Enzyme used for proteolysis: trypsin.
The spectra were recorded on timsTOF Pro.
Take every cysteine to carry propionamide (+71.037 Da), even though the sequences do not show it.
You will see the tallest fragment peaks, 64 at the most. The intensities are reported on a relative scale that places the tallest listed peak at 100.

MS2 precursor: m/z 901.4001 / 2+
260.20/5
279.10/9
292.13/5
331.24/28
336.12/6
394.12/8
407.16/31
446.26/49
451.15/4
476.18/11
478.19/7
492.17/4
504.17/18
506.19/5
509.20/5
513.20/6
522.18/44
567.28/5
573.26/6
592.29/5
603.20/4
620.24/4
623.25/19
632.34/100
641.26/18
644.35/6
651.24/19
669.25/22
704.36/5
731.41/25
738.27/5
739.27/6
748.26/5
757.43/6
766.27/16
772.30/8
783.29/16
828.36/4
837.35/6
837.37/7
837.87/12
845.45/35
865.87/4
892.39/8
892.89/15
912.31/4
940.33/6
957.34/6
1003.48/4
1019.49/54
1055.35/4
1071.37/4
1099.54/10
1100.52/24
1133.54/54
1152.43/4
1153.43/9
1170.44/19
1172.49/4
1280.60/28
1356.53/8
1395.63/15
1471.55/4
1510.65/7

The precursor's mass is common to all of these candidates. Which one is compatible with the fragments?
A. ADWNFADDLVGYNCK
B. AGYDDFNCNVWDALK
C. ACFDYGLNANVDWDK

B: AGYDDFNCNVWDALK.

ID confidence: firm, 99%
Matched peaks:
260.20 y_2
331.24 y_3
446.26 y_4
632.34 y_5
731.41 y_6
845.45 y_7
1019.49 y_8
1133.54 y_9
567.28 y_9²⁺
1280.60 y_10
1395.63 y_11
1510.65 y_12
837.37 y_13²⁺
865.87 y_14²⁺
292.13 b_3
407.16 b_4
522.18 b_5
669.25 b_6
783.29 b_7
957.34 b_8
1071.37 b_9
1170.44 b_10
1356.53 b_11
1471.55 b_12
828.36 y_13-H2O²⁺
504.17 b_5-H2O
651.24 b_6-H2O
766.27 b_7-NH3
940.33 b_8-NH3
1152.43 b_10-H2O
1153.43 b_10-NH3
641.26 a_6
892.39 parent-H2O²⁺
892.89 parent-NH3²⁺
279.10 int(YD)
336.12 int(GYD)
394.12 int(YDD)
451.15 int(GYDD)
492.17 int(DDFN)
837.87 y_13²⁺ 13C